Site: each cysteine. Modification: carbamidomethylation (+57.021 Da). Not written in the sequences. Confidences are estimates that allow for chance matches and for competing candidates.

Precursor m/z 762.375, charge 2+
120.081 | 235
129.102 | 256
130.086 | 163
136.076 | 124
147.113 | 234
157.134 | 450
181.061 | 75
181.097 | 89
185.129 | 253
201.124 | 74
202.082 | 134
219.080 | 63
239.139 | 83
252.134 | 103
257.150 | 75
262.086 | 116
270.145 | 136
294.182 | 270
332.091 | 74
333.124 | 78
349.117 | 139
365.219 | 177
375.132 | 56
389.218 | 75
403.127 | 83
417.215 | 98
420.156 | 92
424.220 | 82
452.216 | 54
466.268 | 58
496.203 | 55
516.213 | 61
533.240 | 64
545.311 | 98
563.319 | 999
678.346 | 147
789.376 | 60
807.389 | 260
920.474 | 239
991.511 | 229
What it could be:
  ALSNM(+15.99)AIEDPTAFK | 99%
Modified residues: oxidation on M5 | Formula: C66H106N16O23S | Share of listed intensity explained: 85% | Bonds covered: 10 of 13 | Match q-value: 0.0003 | Protein: Large ribosomal subunit protein bL20 (rplT, Q73KR3) | Protein's organism: Treponema denticola | Measured neutral mass: 1522.735 Da | Residues the ladder does not order: A1-L2, S3-M5
Assignments: 120.081 -> immonium F; 129.102 -> y1-H2O; 130.086 -> y1-NH3; 147.113 -> y1; 157.134 -> a2; 185.129 -> b2; 201.124 -> internal-LS; 202.082 -> internal-SN; 219.080 -> internal-M(+15.99)A; 252.134 -> internal-PTA-H2O; 262.086 -> internal-NM(+15.99); 270.145 -> internal-PTA; 294.182 -> y2; 333.124 -> internal-NM(+15.99)A; 349.117 -> internal-SNM(+15.99); 365.219 -> y3; 417.215 -> internal-PTAF; 420.156 -> internal-SNM(+15.99)A; 466.268 -> y4; 516.213 -> b5-NH3; 533.240 -> b5; 545.311 -> y5-H2O; 563.319 -> y5; 678.346 -> y6; 789.376 -> y7-H2O; 807.389 -> y7; 920.474 -> y8; 991.511 -> y9

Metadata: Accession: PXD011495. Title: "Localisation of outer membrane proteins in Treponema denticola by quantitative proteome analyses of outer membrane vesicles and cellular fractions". The sample comes from Treponema denticola ATCC 35405. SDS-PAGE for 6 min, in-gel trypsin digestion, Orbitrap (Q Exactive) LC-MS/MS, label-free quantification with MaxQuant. Proteolysis was carried out with trypsin. These are HCD spectra acquired on Q Exactive.